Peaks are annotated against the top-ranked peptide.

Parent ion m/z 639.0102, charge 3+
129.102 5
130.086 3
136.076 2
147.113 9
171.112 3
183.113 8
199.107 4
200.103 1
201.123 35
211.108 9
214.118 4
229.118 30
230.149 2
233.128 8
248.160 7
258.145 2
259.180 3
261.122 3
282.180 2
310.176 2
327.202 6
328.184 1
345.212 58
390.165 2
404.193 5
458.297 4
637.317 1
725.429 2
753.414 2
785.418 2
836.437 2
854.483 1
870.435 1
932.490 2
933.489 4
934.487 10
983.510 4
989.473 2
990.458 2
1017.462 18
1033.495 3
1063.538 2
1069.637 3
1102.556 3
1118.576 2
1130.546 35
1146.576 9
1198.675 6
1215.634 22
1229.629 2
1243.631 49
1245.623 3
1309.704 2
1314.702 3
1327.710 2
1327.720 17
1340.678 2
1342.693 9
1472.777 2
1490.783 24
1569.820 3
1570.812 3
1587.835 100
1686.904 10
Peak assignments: y1-H2O = 129.102; y1-NH3 = 130.086; immonium Y = 136.076; y1 = 147.113; internal PT-CO = 171.112; internal PT = 199.107; a2 = 201.123; b2-H2O = 211.108; b2 = 229.118; y2-H2O = 230.149; internal PY-CO = 233.128; y2 = 248.160; internal PY = 261.122; b3-H2O = 310.176; y3-H2O = 327.202; b3 = 328.184; y3 = 345.212; internal PYE = 390.165; y4 = 458.297; y13-H2O²⁺ = 785.418; y9 = 1069.637; y10 = 1198.675; y11-H2O = 1309.704; y11 = 1327.720; y12-H2O = 1472.777; y12 = 1490.783; y13-H2O = 1569.820; b13 = 1570.812; y13 = 1587.835; y14 = 1686.904
Proposed peptide: EVVPYEENRVELIPTK 99%
Modifications: none
Chemical formula: C86H139N21O28
Monoisotopic mass: 1914.0098 Da
Cleavages seen: 10 of 15

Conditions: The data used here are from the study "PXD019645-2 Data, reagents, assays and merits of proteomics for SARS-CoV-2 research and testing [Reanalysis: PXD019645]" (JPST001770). Protease: trypsin. Acquisition instrument: Orbitrap Fusion Lumos.